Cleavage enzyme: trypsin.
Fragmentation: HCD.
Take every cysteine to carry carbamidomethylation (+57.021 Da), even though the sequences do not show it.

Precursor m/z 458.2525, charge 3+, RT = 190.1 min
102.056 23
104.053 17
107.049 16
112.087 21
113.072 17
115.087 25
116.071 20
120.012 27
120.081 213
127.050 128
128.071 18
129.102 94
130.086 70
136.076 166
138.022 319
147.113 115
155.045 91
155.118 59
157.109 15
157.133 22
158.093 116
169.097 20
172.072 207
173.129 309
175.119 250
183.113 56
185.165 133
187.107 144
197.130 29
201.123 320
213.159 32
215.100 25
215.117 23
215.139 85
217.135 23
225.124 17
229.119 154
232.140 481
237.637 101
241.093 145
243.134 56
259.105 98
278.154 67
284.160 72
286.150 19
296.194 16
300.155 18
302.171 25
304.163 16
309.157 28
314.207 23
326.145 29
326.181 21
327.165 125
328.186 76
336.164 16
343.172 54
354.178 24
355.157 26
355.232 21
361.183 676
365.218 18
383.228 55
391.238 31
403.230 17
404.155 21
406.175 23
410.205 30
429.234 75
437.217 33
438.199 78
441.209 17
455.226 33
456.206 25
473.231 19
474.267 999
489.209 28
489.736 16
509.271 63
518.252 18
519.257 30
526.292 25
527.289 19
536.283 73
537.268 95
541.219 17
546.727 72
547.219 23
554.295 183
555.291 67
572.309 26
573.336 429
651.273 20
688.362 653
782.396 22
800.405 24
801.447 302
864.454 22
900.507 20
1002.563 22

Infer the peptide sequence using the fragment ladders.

Taking the precursor at m/z 458.2525 with its charge of 3+, we get a neutral mass of 1371.736 Da.

y ladder as read from the C-terminus, with water plus a proton (19.018) as the base:
y1 175.119: +156.101 = R
y2 232.140: +57.021 = G
y3 361.183: +129.043 = E
y4 474.267: +113.084 = L/I
y5 573.336: +99.069 = V
y6 688.362: +115.026 = D
y7 801.447: +113.085 = L/I
y8 900.507: +99.060 = V
MH+ - last y ion: 472.24 = residues left unassigned

Start at 1.007 (a proton) and follow the b series from the N-terminus:
b2 172.072: +171.065 = possibly G + N (order not shown)
b3 259.105: +87.033 = S
b5 473.231: +214.126 = possibly L/I + T (order not shown)
b6 572.309: +99.078 = V

From these steps alone: [171.065 Da]S[214.126 Da]VLDVLEGR. Any L could be I.

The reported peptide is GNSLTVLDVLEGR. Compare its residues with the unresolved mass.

- GN: calculated 171.064, observed 171.065
- LT: calculated 214.132, observed 214.126
Peptide mass: 1371.736 Da (calculated).

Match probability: 99%
Explained peaks:
immonium E: 102.056
immonium R-NH3: 112.087
b2-NH3: 155.045
y1-H2O: 157.109
y1-NH3: 158.093
b2: 172.072
internal-SL-CO: 173.129
y1: 175.119
internal-SL-H2O: 183.113
internal-VL-CO: 185.165
internal-LT-H2O: 197.130
internal-SL: 201.123
internal-VL: 213.159
y2-NH3: 215.117
internal-LT: 215.139
internal-LE-H2O: 225.124
internal-LD: 229.119
y2: 232.140
y4 2+: 237.637
b3-H2O: 241.093
internal-LE: 243.134
b3: 259.105
internal-SLT-H2O: 284.160
internal-LEG: 300.155
internal-SLT: 302.171
internal-LTV: 314.207
internal-VLD: 328.186
y3-H2O: 343.172
b4-H2O: 354.178
y3: 361.183
internal-TVLD: 429.234
b5-H2O: 455.226
b5-NH3: 456.206
b5: 473.231
y4: 474.267
b6-H2O: 554.295
b6: 572.309
y5: 573.336
y6: 688.362
y7: 801.447
y8: 900.507